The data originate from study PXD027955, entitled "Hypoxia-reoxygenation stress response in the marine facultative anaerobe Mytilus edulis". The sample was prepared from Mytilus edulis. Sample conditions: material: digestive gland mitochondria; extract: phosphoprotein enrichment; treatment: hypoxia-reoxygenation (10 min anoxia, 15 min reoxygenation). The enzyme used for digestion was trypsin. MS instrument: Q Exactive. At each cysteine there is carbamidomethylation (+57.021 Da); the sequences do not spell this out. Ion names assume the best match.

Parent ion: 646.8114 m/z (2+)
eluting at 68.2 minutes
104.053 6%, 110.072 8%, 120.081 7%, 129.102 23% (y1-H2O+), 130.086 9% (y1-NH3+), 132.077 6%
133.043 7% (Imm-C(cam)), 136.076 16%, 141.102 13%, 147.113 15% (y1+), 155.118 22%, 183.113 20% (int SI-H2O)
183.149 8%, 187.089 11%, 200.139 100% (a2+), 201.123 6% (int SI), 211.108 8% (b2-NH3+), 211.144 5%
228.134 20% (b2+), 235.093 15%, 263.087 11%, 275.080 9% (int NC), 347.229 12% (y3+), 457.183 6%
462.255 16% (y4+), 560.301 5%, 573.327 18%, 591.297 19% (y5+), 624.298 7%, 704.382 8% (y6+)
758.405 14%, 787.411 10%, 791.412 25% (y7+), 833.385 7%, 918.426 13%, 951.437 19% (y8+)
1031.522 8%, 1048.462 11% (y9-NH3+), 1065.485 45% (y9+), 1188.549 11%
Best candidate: NINCSIEDSLK [99%]
Calculated monoisotopic mass: 1291.6078 Da | Precursor error: +0.3 ppm | Bonds covered: 8 of 10 | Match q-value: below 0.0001 | From protein: hydroxymethylglutaryl-CoA lyase (MEDL_30552, A0A8S3SFH5) | Residues: 137-147 | Species: Mytilus edulis | Order not shown by the fragments: N1-I2, S9-L10